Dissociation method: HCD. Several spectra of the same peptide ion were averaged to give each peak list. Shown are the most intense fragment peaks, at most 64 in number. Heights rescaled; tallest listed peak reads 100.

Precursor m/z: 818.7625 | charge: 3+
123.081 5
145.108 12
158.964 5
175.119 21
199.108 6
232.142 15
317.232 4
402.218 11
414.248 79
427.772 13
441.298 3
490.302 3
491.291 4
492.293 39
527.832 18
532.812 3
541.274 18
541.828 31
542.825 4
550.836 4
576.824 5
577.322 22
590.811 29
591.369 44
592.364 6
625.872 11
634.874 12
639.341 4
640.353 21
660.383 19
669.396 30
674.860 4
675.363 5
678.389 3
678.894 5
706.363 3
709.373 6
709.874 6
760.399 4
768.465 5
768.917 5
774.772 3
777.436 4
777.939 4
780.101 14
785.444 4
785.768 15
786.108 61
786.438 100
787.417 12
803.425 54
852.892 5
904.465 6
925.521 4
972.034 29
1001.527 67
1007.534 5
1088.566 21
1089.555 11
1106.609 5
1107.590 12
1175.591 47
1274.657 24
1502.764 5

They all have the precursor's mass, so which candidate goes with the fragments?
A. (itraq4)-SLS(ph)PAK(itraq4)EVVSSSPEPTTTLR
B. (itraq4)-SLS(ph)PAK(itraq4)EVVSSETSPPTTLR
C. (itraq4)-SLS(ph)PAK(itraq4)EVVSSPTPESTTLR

C, namely (itraq4)-SLS(ph)PAK(itraq4)EVVSSPTPESTTLR. Matching the b and y ions to the spectrum gives 13 for A, 12 for B and 17 for C.

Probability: 98%
Assigned peaks:
- 175.119: y1
- 490.302: y4
- 577.322: y5
- 706.363: y6
- 803.425: y7
- 402.218: y7 2+
- 904.465: y8
- 1001.527: y9
- 1088.566: y10
- 1175.591: y11
- 1274.657: y12
- 1502.764: y14
- 972.034: y17 2+
- 232.142: b1
- 541.274: b7 2+
- 590.811: b8 2+
- 640.353: b9 2+
- 414.248: b3-H3PO4
- 427.772: b6-H3PO4 2+
- 492.293: b7-H3PO4 2+
- 541.828: b8-H3PO4 2+
- 591.369: b9-H3PO4 2+
- 634.874: b10-H3PO4 2+
- 674.860: b10-H2O 2+
- 675.363: b10-NH3 2+
- 678.389: b11-H3PO4 2+
- 777.436: b13-H3PO4 2+
- 317.232: a2
- 786.108: precursor-H3PO4 3+
- 199.108: int(PT)
- 441.298: int(PAK(itraq4))
- 669.396: int(PAK(itraq4)EV)
- 768.465: int(PAK(itraq4)EVV)
- 145.108: cleaved tag
- 678.894: b11-H3PO4 2+ M+1
- 777.939: b13-H3PO4 2+ M+1
- 786.438: precursor-H3PO4 3+ M+1
- 1089.555: y10 M+1